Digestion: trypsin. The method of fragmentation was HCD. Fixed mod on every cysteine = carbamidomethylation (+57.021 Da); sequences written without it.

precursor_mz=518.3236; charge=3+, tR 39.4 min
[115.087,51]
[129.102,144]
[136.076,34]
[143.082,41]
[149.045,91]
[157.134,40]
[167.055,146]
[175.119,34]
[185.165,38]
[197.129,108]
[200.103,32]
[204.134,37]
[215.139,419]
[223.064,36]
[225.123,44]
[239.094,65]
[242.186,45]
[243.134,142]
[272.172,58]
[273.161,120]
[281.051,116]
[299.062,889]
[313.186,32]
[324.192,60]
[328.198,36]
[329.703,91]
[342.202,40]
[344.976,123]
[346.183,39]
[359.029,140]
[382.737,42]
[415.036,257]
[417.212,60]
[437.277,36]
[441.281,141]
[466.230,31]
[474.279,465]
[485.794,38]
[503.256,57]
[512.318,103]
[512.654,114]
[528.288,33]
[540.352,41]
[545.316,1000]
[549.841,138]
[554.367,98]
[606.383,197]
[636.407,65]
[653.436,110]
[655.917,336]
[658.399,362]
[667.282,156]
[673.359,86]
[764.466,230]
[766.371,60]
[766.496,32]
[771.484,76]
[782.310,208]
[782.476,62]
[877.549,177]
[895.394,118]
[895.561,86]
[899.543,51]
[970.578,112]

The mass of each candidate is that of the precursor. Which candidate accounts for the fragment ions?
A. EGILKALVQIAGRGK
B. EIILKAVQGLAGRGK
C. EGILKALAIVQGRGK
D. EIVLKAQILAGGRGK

Select D (EIVLKAQILAGGRGK).

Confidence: 99%
Annotated peaks:
* 204.134 = y(2) +GK
* 474.279 = y(5) +GGR
* 545.316 = y(6) +A
* 273.161 = y(6)²⁺
* 658.399 = y(7) +L
* 329.703 = y(7)²⁺
* 771.484 = y(8) +I
* 899.543 = y(9) +Q
* 970.578 = y(10) +A
* 485.794 = y(10)²⁺
* 549.841 = y(11)²⁺ +K
* 606.383 = y(12)²⁺ +L
* 655.917 = y(13)²⁺ +V
* 243.134 = b(2) +EI
* 342.202 = b(3) +V
* 782.476 = b(7)
* 895.561 = b(8) +I
* 129.102 = y(1)-H2O
* 528.288 = y(6)-NH3
* 225.123 = b(2)-H2O
* 324.192 = b(3)-H2O
* 437.277 = b(4)-H2O
* 636.407 = b(6)-H2O
* 764.466 = b(7)-H2O
* 382.737 = b(7)-H2O²⁺
* 877.549 = b(8)-H2O
* 215.139 = a(2)
* 512.318 = p-H2O³⁺
* 200.103 = int(AQ)
* 242.186 = int(LK)
* 313.186 = int(AQI)
* 328.198 = int(KAQ)
* 441.281 = int(LKAQ)
* 512.654 = p-H2O³⁺ 13C